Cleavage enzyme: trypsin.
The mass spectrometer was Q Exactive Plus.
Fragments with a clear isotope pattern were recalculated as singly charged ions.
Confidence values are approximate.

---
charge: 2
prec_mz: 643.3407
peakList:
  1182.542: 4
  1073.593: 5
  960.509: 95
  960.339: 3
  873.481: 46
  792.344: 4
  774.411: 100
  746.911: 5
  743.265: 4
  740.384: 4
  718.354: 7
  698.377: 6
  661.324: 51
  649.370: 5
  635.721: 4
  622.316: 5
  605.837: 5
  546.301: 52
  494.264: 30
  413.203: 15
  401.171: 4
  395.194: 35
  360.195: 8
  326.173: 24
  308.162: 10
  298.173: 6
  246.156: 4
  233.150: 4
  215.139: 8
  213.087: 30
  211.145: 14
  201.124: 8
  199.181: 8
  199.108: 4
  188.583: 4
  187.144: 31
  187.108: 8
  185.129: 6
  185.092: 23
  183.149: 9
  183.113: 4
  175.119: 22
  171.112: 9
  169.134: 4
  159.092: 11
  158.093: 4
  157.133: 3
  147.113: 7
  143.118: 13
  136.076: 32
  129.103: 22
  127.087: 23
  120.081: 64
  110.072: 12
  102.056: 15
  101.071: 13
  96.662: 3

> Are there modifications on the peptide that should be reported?
No.

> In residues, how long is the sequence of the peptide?
The peptide is 13 residues long.

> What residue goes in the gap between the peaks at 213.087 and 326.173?
The separation is 113.086, consistent with leucine or isoleucine (L/I) at residue mass 113.084.

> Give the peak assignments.
175.12 (y1), 546.30 (y6), 661.32 (y7), 774.41 (y8), 873.48 (y9), 960.51 (y10), 1073.59 (y11), 213.09 (b2), 326.17 (b3), 413.20 (b4), 740.38 (b7), 158.09 (y1-17), 308.16 (b3-18), 395.19 (b4-18), 494.26 (b5-18), 185.09 (a2), 298.17 (a3), 143.12 (internal IG-28), 171.11 (internal IG), 183.11 (internal LS-18), 183.15 (internal PL-28), 187.11 (internal SV), 201.12 (internal LS), 211.15 (internal PL)

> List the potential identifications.
1. DPLSVLDGGSIGR [high, 99%]

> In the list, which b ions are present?
b2, b3, b4 and b7.

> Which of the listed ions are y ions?
y1, y6, y7, y8, y9, y10 and y11.